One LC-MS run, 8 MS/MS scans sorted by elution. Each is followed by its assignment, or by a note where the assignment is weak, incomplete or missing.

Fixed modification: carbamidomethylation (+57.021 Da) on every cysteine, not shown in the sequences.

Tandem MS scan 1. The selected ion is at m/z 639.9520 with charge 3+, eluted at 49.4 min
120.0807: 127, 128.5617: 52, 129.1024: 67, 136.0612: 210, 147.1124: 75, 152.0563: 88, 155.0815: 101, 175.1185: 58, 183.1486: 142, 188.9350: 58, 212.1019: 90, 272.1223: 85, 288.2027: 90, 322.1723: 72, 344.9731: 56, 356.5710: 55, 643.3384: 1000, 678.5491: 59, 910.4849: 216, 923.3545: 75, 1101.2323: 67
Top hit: PNPSCTSS[Phospho]PGPLPEEIR [low]; alternatively PNPSCTS[Phospho]SPGPLPEEIR [very low]; alternatively PNPS[Phospho]CTSSPGPLPEEIR [very low]
Too few site-determining ions to place the modification firmly.
Species: Mus musculus
Neutral mass: 1916.834 Da
Fragment ions for the first candidate: y(5) = 643.34, y(8) = 910.48, int PG = 155.08, b(2) = 212.10, y(2) = 288.20, y(5)^2 = 322.17, y(1) = 175.12

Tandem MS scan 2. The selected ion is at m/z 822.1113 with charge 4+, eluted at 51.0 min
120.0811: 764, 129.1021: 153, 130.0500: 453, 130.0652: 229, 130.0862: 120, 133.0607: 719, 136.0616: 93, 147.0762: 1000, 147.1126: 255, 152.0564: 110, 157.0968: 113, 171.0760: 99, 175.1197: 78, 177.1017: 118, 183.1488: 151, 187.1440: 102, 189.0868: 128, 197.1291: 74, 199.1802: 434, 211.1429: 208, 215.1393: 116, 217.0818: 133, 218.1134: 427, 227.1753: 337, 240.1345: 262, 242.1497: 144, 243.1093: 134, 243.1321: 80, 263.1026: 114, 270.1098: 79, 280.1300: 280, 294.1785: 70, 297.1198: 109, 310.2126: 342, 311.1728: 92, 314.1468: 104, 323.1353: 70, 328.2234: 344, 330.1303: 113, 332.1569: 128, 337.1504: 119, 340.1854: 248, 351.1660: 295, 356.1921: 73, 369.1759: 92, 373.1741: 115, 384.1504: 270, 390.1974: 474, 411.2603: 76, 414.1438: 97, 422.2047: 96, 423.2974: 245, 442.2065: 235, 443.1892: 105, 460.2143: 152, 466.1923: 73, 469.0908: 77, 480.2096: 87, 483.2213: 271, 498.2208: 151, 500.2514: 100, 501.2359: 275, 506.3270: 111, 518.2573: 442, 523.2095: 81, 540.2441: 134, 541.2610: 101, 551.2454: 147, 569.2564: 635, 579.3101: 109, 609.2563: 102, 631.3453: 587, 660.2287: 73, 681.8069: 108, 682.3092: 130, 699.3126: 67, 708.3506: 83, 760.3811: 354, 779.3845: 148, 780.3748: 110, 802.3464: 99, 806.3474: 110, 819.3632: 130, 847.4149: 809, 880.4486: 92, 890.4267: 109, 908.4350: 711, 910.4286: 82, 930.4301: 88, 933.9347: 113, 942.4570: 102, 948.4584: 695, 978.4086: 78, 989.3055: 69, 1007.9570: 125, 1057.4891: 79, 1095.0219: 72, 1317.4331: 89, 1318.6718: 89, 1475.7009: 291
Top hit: [Gln->pyro-Glu]-QKEEAPLEPSCS[Phospho]PGADHAAGEITSEIQNEK [moderate]; alternatively [Gln->pyro-Glu]-QKEEAPLEPS[Phospho]CSPGADHAAGEITSEIQNEK [very low]
Too few site-determining ions to place the modification firmly.
Species: Mus musculus
Neutral mass: 3284.416 Da
Fragment ions for the first candidate: y(7) = 847.41, b(8) = 908.44, y(8) = 948.46, b(5) = 569.26, y(5) = 631.35, y(3) = 390.20, y(4) = 518.26, y(6) = 760.38, b(3)-18 = 351.17, y(4)-17 = 501.24, b(2) = 240.13, y(1) = 147.11, int PLE = 340.19, y(1)-18 = 129.10, b(4) = 498.22, b(7) = 779.38, b(5)-18 = 551.25, y(1)-17 = 130.09, y(3)-17 = 373.17, int EEA = 330.13, y(18)^2 = 933.93, b(8)-18 = 890.43, a(5) = 541.26, y(4)-18 = 500.25, b(3) = 369.18, b(4)-18 = 480.21, int IQN = 356.19

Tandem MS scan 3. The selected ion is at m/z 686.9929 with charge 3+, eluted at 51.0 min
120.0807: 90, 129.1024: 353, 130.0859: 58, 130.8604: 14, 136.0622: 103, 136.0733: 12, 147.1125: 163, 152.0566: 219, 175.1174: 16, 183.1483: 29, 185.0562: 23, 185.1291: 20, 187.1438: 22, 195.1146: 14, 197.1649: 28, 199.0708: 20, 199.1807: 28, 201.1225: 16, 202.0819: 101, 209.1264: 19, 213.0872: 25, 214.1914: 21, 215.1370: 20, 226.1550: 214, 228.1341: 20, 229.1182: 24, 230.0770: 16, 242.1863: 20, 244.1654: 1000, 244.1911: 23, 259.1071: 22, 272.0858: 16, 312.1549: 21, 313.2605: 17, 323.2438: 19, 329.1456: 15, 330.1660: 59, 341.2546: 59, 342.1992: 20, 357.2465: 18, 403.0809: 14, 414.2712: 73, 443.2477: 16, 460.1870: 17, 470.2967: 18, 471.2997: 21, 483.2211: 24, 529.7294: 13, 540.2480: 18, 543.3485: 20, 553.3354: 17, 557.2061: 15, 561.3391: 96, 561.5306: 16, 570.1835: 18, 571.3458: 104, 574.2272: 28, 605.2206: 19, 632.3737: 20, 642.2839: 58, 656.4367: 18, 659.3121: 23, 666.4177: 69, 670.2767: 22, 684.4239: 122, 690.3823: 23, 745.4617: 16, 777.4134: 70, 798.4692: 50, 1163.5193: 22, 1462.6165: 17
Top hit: KIVETINSDS[Phospho]DSEFGIPK [moderate]; alternatively KIVETINS[Phospho]DSDSEFGIPK [very low]
Too few site-determining ions to place the modification firmly.
Species: Mus musculus
Neutral mass: 2057.957 Da
Fragment ions for the first candidate: y(2) = 244.17, y(1)-18 = 129.10, y(2)-18 = 226.16, y(1) = 147.11, b(6) = 684.42, b(5) = 571.35, int NS = 202.08, y(5) = 561.34, imm F = 120.08, y(4) = 414.27, y(7) = 777.41, b(6)-18 = 666.42, b(3) = 341.25, int VET = 330.17, y(1)-17 = 130.09, b(7) = 798.47, int VE = 229.12, y(6) = 690.38, int TI-28 = 187.14, y(11)-98 = 1163.52, int VET-18 = 312.15, a(2) = 214.19, int TI = 215.14, a(5) = 543.35, int IVE = 342.20, b(2) = 242.19, int IN = 228.13, b(3)-18 = 323.24, y(3) = 357.25, b(4) = 470.30, a(6) = 656.44, a(3) = 313.26, b(5)-18 = 553.34, int VE-28 = 201.12, int IVET = 443.25

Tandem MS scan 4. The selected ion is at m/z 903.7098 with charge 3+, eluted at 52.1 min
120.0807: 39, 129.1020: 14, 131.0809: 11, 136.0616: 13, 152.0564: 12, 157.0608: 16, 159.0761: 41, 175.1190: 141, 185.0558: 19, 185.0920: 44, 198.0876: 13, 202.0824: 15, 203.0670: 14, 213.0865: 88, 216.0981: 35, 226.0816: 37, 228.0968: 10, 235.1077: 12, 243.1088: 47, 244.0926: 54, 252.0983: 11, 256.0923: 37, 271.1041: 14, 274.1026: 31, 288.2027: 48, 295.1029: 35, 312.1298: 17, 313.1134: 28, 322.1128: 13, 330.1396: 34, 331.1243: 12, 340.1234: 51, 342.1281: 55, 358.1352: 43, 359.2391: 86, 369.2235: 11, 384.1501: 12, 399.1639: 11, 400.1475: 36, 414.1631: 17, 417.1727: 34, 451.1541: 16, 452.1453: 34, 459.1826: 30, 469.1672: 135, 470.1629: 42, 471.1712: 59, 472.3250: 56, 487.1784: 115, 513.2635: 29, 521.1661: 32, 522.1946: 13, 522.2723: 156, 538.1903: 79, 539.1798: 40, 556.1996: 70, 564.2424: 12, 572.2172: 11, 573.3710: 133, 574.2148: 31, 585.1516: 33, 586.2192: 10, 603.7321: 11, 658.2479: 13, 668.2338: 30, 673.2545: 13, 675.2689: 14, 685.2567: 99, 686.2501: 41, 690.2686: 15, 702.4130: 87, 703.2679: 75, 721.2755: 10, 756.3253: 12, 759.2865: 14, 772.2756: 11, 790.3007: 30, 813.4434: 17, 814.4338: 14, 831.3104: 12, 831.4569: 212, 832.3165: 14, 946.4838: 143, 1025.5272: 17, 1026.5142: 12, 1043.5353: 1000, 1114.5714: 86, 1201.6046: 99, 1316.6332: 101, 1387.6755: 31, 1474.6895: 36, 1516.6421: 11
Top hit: SS[Phospho]SNESFSSNQSADSAPDEETLALR [low]; alternatively SSS[Phospho]NESFSSNQSADSAPDEETLALR [very low]; alternatively S[Phospho]SSNESFSSNQSADSAPDEETLALR [very low]
Too few site-determining ions to place the modification firmly.
Neutral mass: 2708.108 Da
Fragment ions for the first candidate: y(9) = 1043.54, y(7) = 831.46, y(9)^2 = 522.27, y(8) = 946.48, y(1) = 175.12, y(5) = 573.37, b(5)-98 = 487.18, y(12) = 1316.63, y(11) = 1201.60, int PD = 213.09, y(6) = 702.41, y(3) = 359.24, y(10) = 1114.57, int PDEE = 471.17, y(4) = 472.33, int PDE = 342.13, b(3)-98 = 244.09, y(2) = 288.20, int NQ = 243.11, int PD-28 = 185.09, b(4)-98 = 358.14, int SA = 159.08, imm F = 120.08, int SAD-18 = 256.09, y(14) = 1474.69, int QS = 216.10, int SNQ = 330.14, int SSNQ = 417.17, b(5) = 585.15, b(6)-98 = 574.21, y(13) = 1387.68, int SAD = 274.10, y(9)-18^2 = 513.26, int SNE-18 = 313.11, int DS-18 = 185.06, y(9)-18 = 1025.53, int SNQ-18 = 312.13, y(7)-18 = 813.44, b(2)-98 = 157.06, int SN = 202.08, y(7)-17 = 814.43, int DS = 203.07, int QS-18 = 198.09, int SF = 235.11, int SNE = 331.12, y(9)-17 = 1026.51, int SA-28 = 131.08, int PDEET = 572.22, b(7)-98 = 721.28

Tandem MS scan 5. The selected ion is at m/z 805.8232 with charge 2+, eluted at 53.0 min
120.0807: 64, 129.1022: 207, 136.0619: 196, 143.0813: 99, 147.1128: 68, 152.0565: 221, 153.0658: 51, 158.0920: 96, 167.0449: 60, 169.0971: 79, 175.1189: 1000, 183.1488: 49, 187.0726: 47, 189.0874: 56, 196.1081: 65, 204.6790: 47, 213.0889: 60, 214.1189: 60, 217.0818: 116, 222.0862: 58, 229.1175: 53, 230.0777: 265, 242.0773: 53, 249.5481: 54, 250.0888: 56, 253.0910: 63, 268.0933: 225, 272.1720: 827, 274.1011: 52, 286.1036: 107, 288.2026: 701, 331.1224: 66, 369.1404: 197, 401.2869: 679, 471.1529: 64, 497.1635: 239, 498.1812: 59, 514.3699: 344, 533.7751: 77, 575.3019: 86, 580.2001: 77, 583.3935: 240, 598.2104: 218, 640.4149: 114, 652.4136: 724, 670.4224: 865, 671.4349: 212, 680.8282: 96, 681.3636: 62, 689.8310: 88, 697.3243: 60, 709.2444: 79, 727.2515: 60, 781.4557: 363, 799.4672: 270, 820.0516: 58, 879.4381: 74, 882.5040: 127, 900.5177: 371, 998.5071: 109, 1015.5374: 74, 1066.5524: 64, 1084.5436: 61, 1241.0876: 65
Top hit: GGDTS[Phospho]DTESS[Phospho]IIIR [high]; alternatively GGDT[Phospho]SDTESS[Phospho]IIIR [very low]
Too few site-determining ions to place the modification firmly.
Modifications: phosphorylation on S5 and phosphorylation on S10
Share of listed intensity explained: 48%
Backbone bonds with an ion: 7 of 13
Species: Mus musculus
Neutral mass: 1609.632 Da
Fragment ions for the first candidate: y(1) = 175.12, y(6)-98 = 670.42, y(2) = 288.20, y(3) = 401.29, y(8)-98 = 900.52, y(4) = 514.37, y(7)-98 = 799.47, b(3) = 230.08, y(5)-98 = 583.39, int ESS[Phospho]I = 497.16, int DT = 217.08, y(1)-17 = 158.09, y(9)-98 = 1015.54, y(7)-18 = 879.44, b(4) = 331.12, y(5) = 681.36, int DT-28 = 189.09, int GDT = 274.10

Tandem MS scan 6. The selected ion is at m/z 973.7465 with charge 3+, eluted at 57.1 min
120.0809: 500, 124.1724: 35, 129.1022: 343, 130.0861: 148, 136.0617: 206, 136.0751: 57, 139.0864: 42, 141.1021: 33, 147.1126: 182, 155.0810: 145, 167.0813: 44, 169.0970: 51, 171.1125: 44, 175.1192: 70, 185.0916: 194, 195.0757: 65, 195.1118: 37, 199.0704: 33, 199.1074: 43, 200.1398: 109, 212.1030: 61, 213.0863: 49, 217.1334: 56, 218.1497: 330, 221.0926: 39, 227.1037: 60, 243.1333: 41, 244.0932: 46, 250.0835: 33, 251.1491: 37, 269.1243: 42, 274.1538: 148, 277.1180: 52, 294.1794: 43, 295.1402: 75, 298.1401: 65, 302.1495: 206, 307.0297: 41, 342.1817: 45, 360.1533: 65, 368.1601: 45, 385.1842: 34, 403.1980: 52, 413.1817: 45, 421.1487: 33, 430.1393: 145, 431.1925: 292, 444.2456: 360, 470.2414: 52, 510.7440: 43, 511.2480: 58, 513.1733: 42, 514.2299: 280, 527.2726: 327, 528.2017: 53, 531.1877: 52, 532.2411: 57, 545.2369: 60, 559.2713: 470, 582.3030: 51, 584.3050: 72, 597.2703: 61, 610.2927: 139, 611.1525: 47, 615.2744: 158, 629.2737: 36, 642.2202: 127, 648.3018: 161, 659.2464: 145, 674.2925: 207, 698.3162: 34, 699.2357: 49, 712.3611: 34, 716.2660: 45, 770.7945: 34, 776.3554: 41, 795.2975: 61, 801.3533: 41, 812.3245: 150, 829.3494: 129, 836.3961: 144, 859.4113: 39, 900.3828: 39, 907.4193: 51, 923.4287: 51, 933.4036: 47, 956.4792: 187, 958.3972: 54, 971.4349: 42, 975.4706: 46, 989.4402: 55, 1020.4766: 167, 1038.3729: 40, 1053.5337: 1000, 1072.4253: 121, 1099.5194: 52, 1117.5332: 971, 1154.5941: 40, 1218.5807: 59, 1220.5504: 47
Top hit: MDS[Phospho]NTQGIENPGFETTPPFQGM[Oxidation]PEAK [high]
Modifications: phosphorylation on S3 and oxidation on M22
Share of listed intensity explained: 64%
Backbone bonds with an ion: 9 of 25
Species: Mus musculus
Neutral mass: 2918.218 Da
Fragment ions: y(10)-64 = 1053.53, y(10) = 1117.53, imm F = 120.08, y(10)^2 = 559.27, y(4) = 444.25, y(1)-18 = 129.10, y(2) = 218.15, y(10)-64^2 = 527.27, int PGFE = 431.19, int PPFQGM[Oxidation] = 674.29, int PGF = 302.15, y(9)-64 = 956.48, y(1) = 147.11, y(9) = 1020.48, y(6) = 648.30, y(1)-17 = 130.09, b(4)-98 = 430.14, b(6)-98 = 659.25, b(8)-98 = 829.35, b(10)-98 = 1072.43, y(2)-18 = 200.14, y(6)-64 = 584.31, int PEA = 298.14, y(11) = 1218.58, int PGFET = 532.24, b(9)-98 = 958.40, y(10)-18 = 1099.52, int PPFQ = 470.24, b(5)-98 = 531.19, y(8) = 923.43, b(5)-18 = 611.15, b(7)-98 = 716.27, int PPF = 342.18, y(9)^2 = 510.74, int NPG = 269.12, y(7) = 776.36, y(7)-64 = 712.36

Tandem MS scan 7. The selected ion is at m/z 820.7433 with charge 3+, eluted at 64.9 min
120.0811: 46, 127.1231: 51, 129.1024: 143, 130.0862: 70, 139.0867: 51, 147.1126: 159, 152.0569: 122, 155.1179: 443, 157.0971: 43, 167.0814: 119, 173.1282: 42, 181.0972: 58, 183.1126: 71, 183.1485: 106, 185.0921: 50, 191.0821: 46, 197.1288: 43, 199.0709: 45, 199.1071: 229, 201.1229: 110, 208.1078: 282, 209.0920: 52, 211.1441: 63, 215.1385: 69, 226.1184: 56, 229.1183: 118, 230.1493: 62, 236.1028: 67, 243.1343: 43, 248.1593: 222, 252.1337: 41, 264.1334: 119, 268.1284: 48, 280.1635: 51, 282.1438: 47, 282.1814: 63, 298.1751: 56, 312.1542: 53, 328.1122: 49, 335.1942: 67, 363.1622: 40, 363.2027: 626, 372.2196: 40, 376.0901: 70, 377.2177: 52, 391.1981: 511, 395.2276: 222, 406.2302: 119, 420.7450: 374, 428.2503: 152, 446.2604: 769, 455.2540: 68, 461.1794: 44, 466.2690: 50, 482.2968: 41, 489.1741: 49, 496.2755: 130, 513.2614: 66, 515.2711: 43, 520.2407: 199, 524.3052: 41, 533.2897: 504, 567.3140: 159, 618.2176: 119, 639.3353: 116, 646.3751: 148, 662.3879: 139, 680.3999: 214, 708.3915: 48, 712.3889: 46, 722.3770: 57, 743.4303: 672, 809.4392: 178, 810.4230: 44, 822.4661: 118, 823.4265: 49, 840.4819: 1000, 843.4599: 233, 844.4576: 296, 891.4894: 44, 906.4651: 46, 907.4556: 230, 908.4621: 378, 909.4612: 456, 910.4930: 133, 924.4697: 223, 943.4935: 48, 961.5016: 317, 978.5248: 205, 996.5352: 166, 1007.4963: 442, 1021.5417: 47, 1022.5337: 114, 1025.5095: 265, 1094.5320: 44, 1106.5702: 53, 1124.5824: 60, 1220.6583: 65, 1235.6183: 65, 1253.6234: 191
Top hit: TPSPLALEDTVELSS[Phospho]PPLSPTTK [low]; alternatively TPSPLALEDTVELS[Phospho]SPPLSPTTK [low]
Too few site-determining ions to place the modification firmly.
Species: Mus musculus
Neutral mass: 2459.208 Da
Fragment ions for the first candidate: y(8) = 840.48, y(4) = 446.26, y(7) = 743.43, y(5) = 533.29, y(8)^2 = 420.75, b(10) = 1025.51, b(2) = 199.11, b(9) = 924.47, int PSPL = 395.23, y(2) = 248.16, b(7) = 680.40, b(12) = 1253.62, b(8) = 809.44, y(10)-98 = 996.54, y(1) = 147.11, b(6) = 567.31, y(4)-18 = 428.25, y(6) = 646.38, y(1)-18 = 129.10, b(7)-18 = 662.39, b(5) = 496.28, int PSP-18 = 264.13, int PS-18 = 167.08, y(8)-18 = 822.47, int VE = 229.12, int PLALED = 639.34, int TV = 201.12, int PL-28 = 183.15, int TV-18 = 183.11, y(1)-17 = 130.09, int LE-28 = 215.14, y(9)-98^2 = 455.25, b(12)-18 = 1235.62, int PLA = 282.18, int PL = 211.14, y(2)-18 = 230.15, b(11) = 1124.58, b(2)-18 = 181.10, int SPL = 298.18, b(11)-18 = 1106.57, int SPL-18 = 280.16, int PS = 185.09, int PSPLA = 466.27, b(3)-18 = 268.13, int PSP = 282.14, b(9)-18 = 906.47, int LE = 243.13, int PS-28 = 157.10, int TV-28 = 173.13, int PLALE = 524.31, y(7)^2 = 372.22

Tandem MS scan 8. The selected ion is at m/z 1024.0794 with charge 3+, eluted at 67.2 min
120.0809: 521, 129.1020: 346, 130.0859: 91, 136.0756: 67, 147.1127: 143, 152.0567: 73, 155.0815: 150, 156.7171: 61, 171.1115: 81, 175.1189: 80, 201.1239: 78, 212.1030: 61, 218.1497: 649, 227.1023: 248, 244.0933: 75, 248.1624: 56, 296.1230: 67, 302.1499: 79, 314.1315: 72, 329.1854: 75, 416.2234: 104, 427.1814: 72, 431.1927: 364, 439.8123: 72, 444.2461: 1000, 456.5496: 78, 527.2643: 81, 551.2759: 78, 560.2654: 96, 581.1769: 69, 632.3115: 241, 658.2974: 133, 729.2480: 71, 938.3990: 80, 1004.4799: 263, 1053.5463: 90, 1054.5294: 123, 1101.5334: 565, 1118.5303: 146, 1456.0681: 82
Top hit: MDSS[Phospho]NTQGIENPGFETT[Phospho]PPFQGMPEAK [very low]; alternatively MDS[Phospho]SNTQGIENPGFETT[Phospho]PPFQGMPEAK [very low]; alternatively MDSS[Phospho]NTQGIENPGFET[Phospho]TPPFQGMPEAK [very low]; alternatively MDS[Phospho]SNTQGIENPGFET[Phospho]TPPFQGMPEAK [very low]
Too few site-determining ions to place the modification firmly.
Neutral mass: 3069.216 Da
Fragment ions for the first candidate: y(4) = 444.25, y(2) = 218.15, y(10) = 1101.53, imm F = 120.08, int PGFE = 431.19, y(1)-18 = 129.10, y(9) = 1004.48, int PE = 227.10, y(6) = 632.31, int PG = 155.08, y(1) = 147.11, int PPFQGM = 658.30, y(1)-17 = 130.09, int PPFQG = 527.26, int GI = 171.11, int PGF = 302.15, y(2)-17 = 201.12, y(10)^2 = 551.28, int EN = 244.09, y(3)-18 = 329.19, int NP = 212.10

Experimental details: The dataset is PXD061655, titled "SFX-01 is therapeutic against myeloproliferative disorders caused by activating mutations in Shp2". Material from Mus musculus was analysed. Proteins were subjected to digestion with trypsin. Spectra from Q Exactive.